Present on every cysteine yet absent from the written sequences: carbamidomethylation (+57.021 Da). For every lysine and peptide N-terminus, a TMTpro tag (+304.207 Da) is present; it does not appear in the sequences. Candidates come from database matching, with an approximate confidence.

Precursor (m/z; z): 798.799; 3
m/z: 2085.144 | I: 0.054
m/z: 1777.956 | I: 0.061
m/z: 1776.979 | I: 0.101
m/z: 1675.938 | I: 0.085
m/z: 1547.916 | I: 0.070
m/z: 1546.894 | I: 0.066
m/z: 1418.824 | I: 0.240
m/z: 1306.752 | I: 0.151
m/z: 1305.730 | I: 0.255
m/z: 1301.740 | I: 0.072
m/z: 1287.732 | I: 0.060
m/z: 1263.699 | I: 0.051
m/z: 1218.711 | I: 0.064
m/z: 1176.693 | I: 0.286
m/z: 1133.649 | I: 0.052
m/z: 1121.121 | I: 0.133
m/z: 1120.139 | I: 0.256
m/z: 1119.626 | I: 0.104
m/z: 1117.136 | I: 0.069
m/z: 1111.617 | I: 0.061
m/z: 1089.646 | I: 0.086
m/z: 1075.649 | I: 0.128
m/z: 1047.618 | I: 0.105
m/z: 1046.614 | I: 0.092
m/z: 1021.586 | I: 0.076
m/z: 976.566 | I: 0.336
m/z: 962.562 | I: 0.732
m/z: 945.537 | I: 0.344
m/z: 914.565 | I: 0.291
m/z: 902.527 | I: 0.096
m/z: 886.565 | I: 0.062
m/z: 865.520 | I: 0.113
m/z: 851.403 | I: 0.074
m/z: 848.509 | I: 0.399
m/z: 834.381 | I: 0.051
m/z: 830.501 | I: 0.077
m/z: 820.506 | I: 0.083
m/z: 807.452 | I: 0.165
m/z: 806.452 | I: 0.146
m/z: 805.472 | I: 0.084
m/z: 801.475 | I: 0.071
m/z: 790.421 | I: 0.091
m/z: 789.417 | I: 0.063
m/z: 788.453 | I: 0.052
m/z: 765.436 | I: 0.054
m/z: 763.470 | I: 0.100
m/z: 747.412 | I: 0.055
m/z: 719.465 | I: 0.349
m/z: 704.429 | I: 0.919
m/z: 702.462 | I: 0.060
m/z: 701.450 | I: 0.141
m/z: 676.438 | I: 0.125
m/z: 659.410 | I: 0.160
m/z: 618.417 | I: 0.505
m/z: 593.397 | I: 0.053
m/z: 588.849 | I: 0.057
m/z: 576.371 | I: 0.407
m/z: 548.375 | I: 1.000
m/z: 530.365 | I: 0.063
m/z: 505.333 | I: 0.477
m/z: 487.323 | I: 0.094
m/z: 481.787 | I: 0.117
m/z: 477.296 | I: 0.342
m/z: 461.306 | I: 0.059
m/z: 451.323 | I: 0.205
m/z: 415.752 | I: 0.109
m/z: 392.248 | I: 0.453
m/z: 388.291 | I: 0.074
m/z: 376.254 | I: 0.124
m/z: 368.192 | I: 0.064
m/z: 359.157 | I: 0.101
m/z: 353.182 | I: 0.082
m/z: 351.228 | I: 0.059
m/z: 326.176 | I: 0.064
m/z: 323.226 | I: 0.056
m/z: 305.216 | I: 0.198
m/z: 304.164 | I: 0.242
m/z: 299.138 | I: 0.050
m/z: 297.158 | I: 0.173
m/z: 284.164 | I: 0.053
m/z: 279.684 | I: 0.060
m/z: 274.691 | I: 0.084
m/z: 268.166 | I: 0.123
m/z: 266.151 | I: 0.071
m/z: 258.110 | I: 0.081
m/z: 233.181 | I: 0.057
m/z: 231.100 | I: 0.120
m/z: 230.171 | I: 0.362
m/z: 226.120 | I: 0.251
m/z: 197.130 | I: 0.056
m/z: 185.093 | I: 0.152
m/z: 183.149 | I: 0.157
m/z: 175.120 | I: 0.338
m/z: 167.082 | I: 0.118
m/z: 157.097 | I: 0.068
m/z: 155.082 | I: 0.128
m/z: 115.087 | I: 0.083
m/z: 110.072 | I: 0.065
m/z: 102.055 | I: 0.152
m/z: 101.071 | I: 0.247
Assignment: SILTEQLETIPKEER
Confidence in the match: 99%
Molecular formula: C93[13C]14H182N22[15N]4O34 | Intensity explained: 45% | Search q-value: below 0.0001 | Species: Mus musculus | Neutral mass: 2393.375 Da | Order not fixed by the main ion series: K12-E13
Peak annotations:
- 175.12: y1+
- 304.16: y2+
- 865.52: y4+
- 962.56: y5+
- 481.79: y5++
- 1075.65: y6+
- 1176.69: y7+
- 588.85: y7++
- 1305.73: y8+
- 1418.82: y9+
- 1546.89: y10+
- 1675.94: y11+
- 1776.98: y12+
- 945.54: y13++
- 392.25: b1+
- 505.33: b2+
- 618.42: b3+
- 719.47: b4+
- 848.51: b5+
- 976.57: b6+
- 1089.65: b7+
- 1218.71: b8+
- 1287.73: y8-H2O+
- 765.44: y10-NH3++
- 487.32: b2-H2O+
- 701.45: b4-H2O+
- 830.50: b5-H2O+
- 1301.74: b9-H2O+
- 359.16: TEQ internal
- 659.41: PKE internal
- 788.45: PKEE internal
- 101.07: Q immonium
- 102.06: E immonium
- 305.22: cleaved tag

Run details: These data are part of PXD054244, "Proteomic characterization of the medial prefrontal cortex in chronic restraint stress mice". Sample species: Mus musculus. Conditions of this sample: material: medial prefrontal cortex. enzyme=trypsin. Spectrometer: Orbitrap Fusion Lumos.